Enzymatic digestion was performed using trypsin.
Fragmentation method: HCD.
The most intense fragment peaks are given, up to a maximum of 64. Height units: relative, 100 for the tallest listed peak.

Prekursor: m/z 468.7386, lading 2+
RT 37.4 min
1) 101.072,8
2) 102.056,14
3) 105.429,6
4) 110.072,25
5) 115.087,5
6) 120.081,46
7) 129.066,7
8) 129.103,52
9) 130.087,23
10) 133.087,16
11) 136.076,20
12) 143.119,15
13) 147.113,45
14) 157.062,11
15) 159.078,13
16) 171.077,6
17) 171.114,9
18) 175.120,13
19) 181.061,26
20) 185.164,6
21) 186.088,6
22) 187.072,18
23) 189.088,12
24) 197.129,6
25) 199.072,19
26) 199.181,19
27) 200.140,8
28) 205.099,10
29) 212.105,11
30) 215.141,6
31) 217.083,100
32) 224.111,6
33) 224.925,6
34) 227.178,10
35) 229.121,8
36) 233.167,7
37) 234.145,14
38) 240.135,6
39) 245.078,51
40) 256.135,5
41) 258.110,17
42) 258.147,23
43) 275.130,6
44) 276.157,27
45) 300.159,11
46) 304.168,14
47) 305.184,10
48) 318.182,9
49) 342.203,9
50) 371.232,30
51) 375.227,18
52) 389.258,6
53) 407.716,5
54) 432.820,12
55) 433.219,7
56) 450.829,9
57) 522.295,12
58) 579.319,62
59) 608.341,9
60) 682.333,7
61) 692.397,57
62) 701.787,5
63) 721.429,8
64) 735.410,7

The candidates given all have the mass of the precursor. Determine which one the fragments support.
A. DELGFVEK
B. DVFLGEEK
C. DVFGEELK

A; DELGFVEK.

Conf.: very strong
Fragment matches:
Imm-E 102.056
Imm-F 120.081
y1-H2O 129.103
y1-NH3 130.087
LG-CO internal 143.119
y1 147.113
LG internal 171.114
GF internal 205.099
a2 217.083
VE internal 229.121
b2 245.078
y2-H2O 258.147
y2 276.157
ELG internal 300.159
GFV internal 304.168
LGF internal 318.182
y3 375.227
y4 522.295
y5 579.319
y6 692.397